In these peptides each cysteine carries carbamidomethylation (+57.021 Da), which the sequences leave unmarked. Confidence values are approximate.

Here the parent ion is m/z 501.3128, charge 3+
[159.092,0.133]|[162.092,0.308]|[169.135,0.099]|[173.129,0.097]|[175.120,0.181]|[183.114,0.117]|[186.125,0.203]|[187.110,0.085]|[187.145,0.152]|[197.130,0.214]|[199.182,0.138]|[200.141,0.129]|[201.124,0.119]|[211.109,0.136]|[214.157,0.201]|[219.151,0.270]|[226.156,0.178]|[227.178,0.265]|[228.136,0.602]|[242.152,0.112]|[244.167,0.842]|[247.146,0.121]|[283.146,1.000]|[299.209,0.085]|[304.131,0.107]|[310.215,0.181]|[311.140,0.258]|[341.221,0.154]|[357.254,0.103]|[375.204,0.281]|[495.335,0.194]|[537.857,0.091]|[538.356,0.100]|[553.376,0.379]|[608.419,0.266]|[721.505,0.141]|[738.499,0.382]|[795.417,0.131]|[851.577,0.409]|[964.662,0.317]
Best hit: YFVQILGKPVLPK
Probability: 99%
Formula: C75H120N16O16
Monoisotopic mass: 1500.9068 Da
Error: +6.5 ppm
Share of listed intensity explained: 76%
Backbone bonds with an ion: 7 of 12
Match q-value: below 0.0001
Organism: Bombyx mori
Residues the ladder does not order: Y1-F2, V3-Q4, G7-K8, P9-V10, P12-K13
What each peak is: 283.146 (a2), 244.167 (y2), 228.136 (int(VQ)), 851.577 (y8), 738.499 (y7), 553.376 (y5), 964.662 (y9), 375.204 (int(FVQ)), 219.151 (int(FV-CO)), 227.178 (int(IL)), 311.140 (b2), 197.130 (int(PV)), 186.125 (int(GK)), 214.157 (int(QI-CO)), 310.215 (int(PVL)), 226.156 (y2-H2O), 341.221 (int(VQI)), 199.182 (int(IL-CO)), 200.141 (int(VQ-CO)), 247.146 (int(FV)), 242.152 (int(QI)), 357.254 (y3), 538.356 (y10-NH3(2+)), 169.135 (int(PV-CO)), 299.209 (int(LGK))

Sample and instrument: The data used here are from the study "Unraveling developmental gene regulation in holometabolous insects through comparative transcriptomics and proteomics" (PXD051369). Sample organism: Bombyx mori. Digestion of the proteins employed trypsin. Run on Orbitrap Exploris 480, fragmented with HCD.